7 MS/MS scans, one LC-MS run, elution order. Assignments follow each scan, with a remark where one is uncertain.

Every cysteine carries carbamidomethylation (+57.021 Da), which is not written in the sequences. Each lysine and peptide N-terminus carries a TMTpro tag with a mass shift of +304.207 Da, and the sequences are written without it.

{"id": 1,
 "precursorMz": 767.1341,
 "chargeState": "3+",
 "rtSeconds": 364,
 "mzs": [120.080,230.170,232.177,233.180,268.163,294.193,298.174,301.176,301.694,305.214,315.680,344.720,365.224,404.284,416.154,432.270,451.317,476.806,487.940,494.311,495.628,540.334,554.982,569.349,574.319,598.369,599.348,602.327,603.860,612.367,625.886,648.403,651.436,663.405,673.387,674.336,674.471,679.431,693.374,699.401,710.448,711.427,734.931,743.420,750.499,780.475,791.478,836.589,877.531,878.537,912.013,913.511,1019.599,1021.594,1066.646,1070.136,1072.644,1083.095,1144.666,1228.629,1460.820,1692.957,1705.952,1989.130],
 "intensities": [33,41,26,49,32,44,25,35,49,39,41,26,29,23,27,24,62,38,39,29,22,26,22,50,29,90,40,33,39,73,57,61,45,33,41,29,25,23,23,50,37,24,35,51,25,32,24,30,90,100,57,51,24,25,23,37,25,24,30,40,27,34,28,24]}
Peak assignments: {"y5+ iso1": 878.537, "y5+": 877.531, "b6++": 612.367, "y1+": 451.317, "y3+": 651.436, "b6-NH3++": 603.860, "intact tag": 305.214, "y4+": 780.475, "b2+": 836.589, "b4++": 540.334, "b8++": 711.427, "b1+": 404.284}
Best hit: VKDQGSVVPESLK with an M+1 precursor, 0.99

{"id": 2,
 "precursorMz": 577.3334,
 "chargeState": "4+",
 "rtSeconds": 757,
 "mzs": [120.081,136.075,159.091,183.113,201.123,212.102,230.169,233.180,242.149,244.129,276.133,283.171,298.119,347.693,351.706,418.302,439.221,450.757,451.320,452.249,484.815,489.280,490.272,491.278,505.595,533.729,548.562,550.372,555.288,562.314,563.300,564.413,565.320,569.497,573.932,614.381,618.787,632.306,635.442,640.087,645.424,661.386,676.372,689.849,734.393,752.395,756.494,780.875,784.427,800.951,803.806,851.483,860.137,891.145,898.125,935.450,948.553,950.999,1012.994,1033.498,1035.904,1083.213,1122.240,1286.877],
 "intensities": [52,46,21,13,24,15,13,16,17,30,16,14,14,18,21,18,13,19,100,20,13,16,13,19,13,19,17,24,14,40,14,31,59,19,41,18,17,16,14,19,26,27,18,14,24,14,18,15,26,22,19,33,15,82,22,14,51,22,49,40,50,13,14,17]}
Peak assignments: {"y8+": 948.553, "immonium Y": 136.075, "b3+": 562.314, "y7+": 851.483, "b4+": 661.386, "b2+": 491.278}
Best hit: GEAVGSITQPLPSSYLIIR with an M+1 precursor, 0.50

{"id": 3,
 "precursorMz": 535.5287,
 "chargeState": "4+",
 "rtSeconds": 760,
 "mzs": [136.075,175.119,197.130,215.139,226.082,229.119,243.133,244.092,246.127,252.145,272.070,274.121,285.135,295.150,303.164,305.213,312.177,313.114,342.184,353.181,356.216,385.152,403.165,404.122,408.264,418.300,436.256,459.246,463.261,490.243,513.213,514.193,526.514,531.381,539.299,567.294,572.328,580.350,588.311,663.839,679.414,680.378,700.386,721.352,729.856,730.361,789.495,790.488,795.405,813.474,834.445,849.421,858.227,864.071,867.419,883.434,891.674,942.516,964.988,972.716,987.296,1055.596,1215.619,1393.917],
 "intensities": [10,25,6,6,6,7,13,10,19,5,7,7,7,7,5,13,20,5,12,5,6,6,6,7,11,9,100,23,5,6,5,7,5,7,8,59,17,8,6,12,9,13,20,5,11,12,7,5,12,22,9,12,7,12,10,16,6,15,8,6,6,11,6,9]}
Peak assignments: {"b1+": 436.256, "b2+": 567.294, "y1+": 175.119, "y3+": 459.246, "y6+": 813.474, "y2+": 312.177, "y5+": 700.386, "int CL-CO": 246.127, "y4+": 572.328, "y7+": 942.516, "b3+": 680.378, "intact tag": 305.213, "int LE": 243.133, "y5-NH3++": 342.184, "b4+": 795.405, "y11++ iso1": 730.361, "y10-NH3++": 663.839, "y11++": 729.856, "y8+": 1055.596, "int DQ": 244.092, "a2+": 539.299, "y2-NH3+": 295.150, "int LD": 229.119, "int CL": 274.121, "int FH": 285.135, "int DQC": 404.122, "int LE-CO": 215.139, "int LEL": 356.216, "int CLE-H2O": 385.152, "int CLE": 403.165, "y9+": 1215.619, "y11-NH3++": 721.352}
Best hit: MMLDQCLELQLFHR with an M+1 precursor, 0.99

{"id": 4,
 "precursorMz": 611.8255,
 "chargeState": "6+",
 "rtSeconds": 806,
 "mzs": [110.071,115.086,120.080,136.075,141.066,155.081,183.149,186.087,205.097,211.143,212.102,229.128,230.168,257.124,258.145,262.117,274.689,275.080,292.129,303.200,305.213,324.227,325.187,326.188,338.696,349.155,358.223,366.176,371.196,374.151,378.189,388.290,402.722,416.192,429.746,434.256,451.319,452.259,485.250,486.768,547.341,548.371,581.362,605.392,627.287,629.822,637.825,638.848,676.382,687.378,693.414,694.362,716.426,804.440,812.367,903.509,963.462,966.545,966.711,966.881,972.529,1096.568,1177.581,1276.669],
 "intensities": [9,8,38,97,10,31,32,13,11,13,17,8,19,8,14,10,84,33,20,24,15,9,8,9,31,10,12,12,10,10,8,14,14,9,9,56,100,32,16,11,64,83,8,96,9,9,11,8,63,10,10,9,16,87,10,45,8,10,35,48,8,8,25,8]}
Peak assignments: {"y1+": 451.319, "immonium Y": 136.075, "y3+": 605.392, "b4+": 804.440, "y2++": 274.689, "y2+": 548.371, "b2+": 547.341, "b3+": 676.382, "b1+": 434.256, "b5+": 903.509, "immonium F": 120.080, "int CN": 275.080, "int PI-CO": 183.149, "int GP": 155.081, "b7+": 1177.581, "y3++": 303.200, "int YQ": 292.129, "int NP": 212.102, "y4-NH3+": 716.426, "intact tag": 305.213, "int ISG": 258.145, "int QG": 186.087, "int PI": 211.143, "int PGPGG": 366.176, "int GF": 205.097, "int VCN": 374.151, "y12++": 687.378, "int GGF": 262.117, "int PII": 324.227, "int PGGFG": 416.192, "int QGA": 257.124, "int PIISGL": 581.362, "y11++": 638.848, "int NPI": 325.187}
Best hit: ELEQVCNPIISGLYQGAGGPGPGGFGAQGPK with an M+2 precursor, 0.90

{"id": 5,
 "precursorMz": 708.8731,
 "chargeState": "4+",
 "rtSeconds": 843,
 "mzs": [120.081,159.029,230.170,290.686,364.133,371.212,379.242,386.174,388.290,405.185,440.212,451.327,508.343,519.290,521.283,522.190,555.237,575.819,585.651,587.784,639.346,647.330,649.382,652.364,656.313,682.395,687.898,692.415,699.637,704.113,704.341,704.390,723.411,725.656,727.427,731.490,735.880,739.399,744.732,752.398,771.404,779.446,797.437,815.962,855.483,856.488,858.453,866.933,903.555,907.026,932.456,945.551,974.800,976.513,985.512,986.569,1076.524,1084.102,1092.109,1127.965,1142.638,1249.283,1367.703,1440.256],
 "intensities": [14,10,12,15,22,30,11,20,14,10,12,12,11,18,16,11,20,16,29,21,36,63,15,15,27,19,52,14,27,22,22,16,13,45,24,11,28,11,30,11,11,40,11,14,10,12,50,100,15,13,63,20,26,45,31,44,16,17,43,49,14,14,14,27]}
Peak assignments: {"b12++": 866.933, "b8++": 647.330, "b13++": 932.456, "y3+": 727.427, "parent-H2O++++": 704.113, "y2++": 290.686, "immonium F": 120.081, "y4+ iso1": 856.488, "int DPLN": 440.212, "y1+": 451.327, "b4+": 739.399, "b10++": 752.398, "y4+": 855.483}
Best hit: FADTRPWDPLNDMIQFEK with an M+1 precursor, 0.99

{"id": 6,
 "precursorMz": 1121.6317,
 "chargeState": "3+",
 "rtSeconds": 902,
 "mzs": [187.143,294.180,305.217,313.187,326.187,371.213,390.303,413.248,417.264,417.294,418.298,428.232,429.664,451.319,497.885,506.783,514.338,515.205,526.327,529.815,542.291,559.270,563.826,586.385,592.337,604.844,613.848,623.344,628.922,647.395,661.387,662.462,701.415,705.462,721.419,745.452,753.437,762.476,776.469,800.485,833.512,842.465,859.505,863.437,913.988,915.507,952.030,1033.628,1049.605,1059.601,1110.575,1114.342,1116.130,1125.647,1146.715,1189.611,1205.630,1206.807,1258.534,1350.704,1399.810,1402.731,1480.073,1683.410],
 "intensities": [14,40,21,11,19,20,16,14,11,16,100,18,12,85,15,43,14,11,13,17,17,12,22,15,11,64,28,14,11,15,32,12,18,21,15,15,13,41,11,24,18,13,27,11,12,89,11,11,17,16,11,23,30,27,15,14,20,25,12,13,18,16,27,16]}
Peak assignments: {"b1+": 418.298, "b6+": 915.507, "y1+": 451.319, "b8+": 1125.647, "b5+": 800.485, "b4+": 701.415, "y7-H2O++": 529.815, "a1+": 390.303, "y7-NH3+": 1059.601, "b3+": 586.385}
Best hit: IPADVDPLTITSSLSSDGVLTVN[+0.9840]GPRK with an M+1 precursor, 0.80 / IPADVDPLTITSSLSSDGVLTVNGPRK with an M+2 precursor, 0.05
A deamidated peptide is hard to tell from a heavier isotope of the unmodified one.

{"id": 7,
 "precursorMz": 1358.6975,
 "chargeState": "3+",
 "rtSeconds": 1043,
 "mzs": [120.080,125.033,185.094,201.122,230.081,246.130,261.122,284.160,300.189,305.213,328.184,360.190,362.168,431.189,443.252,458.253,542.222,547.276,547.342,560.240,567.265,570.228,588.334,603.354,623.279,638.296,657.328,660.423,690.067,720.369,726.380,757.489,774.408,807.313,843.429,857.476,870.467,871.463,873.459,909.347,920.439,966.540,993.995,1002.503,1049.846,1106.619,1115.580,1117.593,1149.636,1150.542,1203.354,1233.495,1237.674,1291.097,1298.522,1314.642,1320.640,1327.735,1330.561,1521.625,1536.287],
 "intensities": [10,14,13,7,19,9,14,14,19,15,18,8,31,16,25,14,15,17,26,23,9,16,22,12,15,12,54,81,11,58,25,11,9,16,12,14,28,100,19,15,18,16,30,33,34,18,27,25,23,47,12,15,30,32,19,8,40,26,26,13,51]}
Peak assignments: {"y4+": 871.463, "b3+": 660.423, "y5+": 1002.503, "int PYT": 362.168, "y6+": 1115.580, "b2+": 547.342, "y8+": 1327.735, "int TLID": 443.252, "b7+": 1149.636, "int PYTLI": 588.334, "int SLV": 300.189, "intact tag": 305.213, "y3+": 774.408}
Best hit: LELPQYTSSDSDVESPYTLIDSLVLMPYCK with an M+2 precursor, 0.90

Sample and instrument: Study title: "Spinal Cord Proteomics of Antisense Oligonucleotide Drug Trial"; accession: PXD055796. Species sampled: Homo sapiens. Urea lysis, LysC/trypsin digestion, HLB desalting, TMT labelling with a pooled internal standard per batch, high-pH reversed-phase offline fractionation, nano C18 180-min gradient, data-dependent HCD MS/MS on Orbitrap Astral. The sample: run type: fraction series; material: spinal cord tissue; extract: high-pH reversed-phase peptide fraction; fraction: 06. The protease here was trypsin. Instrument = Orbitrap Astral; fragmentation = HCD.